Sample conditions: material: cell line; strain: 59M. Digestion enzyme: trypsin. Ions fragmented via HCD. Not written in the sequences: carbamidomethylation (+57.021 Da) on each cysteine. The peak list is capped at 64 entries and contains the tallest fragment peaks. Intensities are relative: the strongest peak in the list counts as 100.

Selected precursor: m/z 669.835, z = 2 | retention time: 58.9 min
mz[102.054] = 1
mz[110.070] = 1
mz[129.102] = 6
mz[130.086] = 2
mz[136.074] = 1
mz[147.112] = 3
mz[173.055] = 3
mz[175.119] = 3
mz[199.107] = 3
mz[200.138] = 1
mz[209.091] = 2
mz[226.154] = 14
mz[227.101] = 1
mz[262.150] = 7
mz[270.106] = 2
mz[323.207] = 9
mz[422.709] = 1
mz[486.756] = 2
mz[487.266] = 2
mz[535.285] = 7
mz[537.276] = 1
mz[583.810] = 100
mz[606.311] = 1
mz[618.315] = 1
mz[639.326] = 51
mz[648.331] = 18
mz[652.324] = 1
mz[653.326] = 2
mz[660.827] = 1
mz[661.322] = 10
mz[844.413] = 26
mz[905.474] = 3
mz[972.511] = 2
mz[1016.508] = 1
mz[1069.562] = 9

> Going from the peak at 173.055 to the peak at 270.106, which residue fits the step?
Here the gap is 97.051, a match for proline (P) with its residue mass of 97.053.

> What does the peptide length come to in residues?
Length: 11 residues.

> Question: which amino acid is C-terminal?
Arginine [R].

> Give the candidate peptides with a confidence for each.
[Carbamyl]-EPPKPEQVESR
Match confidence: high

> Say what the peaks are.
y1 +R 175.119
y2 +S 262.150
y5 +QVE 618.315
y7 +PE 844.413
y7++ 422.709
y8 +K 972.511
y8++ 486.756
y9 +P 1069.562
y9++ 535.285
y10++ +P 583.810
b1 +[Carbamyl]-E 173.055
b2 +P 270.106
prec-H2O++ 660.827
prec-NH3++ 661.322
int PE-CO 199.107
int PE-H2O 209.091
int PK 226.154
int PE 227.101
int PPK 323.207
imm. E 102.054

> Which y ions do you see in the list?
y1, y2, y5, y7, y8, y9 and y10.